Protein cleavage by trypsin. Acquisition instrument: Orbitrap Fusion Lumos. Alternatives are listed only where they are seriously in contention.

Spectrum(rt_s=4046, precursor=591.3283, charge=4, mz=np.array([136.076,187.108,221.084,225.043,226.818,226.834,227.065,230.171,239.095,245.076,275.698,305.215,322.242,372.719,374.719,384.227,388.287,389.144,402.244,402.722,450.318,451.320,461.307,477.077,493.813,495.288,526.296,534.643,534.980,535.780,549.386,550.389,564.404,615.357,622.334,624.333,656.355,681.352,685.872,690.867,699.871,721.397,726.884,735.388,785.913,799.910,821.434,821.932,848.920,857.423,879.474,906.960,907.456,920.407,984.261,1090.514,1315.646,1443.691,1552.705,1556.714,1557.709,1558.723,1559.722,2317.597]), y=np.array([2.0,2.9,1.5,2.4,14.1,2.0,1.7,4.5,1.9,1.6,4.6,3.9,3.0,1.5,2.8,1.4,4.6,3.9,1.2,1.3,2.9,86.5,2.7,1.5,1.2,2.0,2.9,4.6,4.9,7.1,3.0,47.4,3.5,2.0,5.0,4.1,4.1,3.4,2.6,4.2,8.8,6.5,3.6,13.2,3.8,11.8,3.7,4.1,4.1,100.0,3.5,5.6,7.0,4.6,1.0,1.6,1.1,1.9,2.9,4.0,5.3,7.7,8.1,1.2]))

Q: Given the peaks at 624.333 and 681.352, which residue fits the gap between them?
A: The gap is 57.019, which matches glycine (G), residue mass 57.021.

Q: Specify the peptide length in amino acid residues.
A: A total of 15 residues.

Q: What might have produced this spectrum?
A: [TMTpro]-W[Trp->Kynurenin]EGITRPYSAEDVVK[TMTpro] [probable, 90%]

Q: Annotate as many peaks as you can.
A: y1 (451.32), y2 (550.39), y2^2 (275.70), b1 (495.29), b2 (624.33), b3 (681.35), b6^2 (526.30), b8^2 (656.36), b9^2 (699.87), b10^2 (735.39), b11^2 (799.91), b12^2 (857.42), b13^2 (906.96), b9-18^2 (690.87), int. ED-18 (227.07), int. ED (245.08), immonium Y (136.08), cleaved tag (305.22), b13^2+i (907.46)

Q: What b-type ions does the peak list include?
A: b1, b2, b3, b6, b8, b9, b10, b11, b12 and b13.

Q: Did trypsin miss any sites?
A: Zero.

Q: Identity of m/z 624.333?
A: The peak at m/z 624.333 is the ion b2, which here means the first 2 residues (WE), charge 1+.

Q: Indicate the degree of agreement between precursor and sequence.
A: Since the calculated m/z is 591.3279, the error works out to +0.7 ppm.